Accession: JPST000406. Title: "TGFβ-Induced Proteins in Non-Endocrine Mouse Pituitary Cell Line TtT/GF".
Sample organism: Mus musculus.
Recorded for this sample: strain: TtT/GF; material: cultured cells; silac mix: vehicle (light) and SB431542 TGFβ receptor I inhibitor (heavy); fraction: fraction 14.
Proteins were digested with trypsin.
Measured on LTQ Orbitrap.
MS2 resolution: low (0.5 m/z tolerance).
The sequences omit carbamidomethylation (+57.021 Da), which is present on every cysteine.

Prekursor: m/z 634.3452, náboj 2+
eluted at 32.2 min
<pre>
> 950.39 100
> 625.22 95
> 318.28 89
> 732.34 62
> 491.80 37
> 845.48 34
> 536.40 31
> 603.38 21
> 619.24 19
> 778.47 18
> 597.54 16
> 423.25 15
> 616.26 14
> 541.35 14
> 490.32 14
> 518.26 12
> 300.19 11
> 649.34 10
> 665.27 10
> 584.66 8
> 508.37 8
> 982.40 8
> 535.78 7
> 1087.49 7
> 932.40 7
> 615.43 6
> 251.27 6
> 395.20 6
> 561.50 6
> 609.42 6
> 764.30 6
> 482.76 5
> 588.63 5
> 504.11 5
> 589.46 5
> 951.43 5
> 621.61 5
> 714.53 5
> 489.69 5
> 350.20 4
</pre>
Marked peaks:
* 318.28 = y2+ +HR[+6.0201]
* 490.32 = y4+ +GD
* 619.24 = y5+ +E
* 732.34 = y6+ +I
* 845.48 = y7+ +I
* 982.40 = y8+ +H
* 491.80 = y8++
* 541.35 = y9++ +V
* 584.66 = y10++ +S
* 423.25 = b4+
* 536.40 = b5+ +I
* 649.34 = b6+ +I
* 778.47 = b7+ +E
* 950.39 = b9+ +GD
* 1087.49 = b10+ +H
* 300.19 = y2-H2O+
* 714.53 = y6-H2O+
* 482.76 = y8-H2O++
* 518.26 = b5-H2O+
* 932.40 = b9-H2O+
* 395.20 = a4+
* 508.37 = a5+
* 625.22 = precursor-H2O++
* 951.43 = b9+ 13C
Peptide candidates:
#1 VSVHIIEGDHR[+6.0201]	99%
PTMs: a heavy SILAC label on R11; Molecular formula: C48[13C]6H88N18O17; Precursor mass error: -1.4 ppm; Intensity explained: 83%; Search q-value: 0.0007; Source protein: Fatty acid synthase (Fasn, P19096); Location: 2465-2475; Observed mass: 1266.676 Da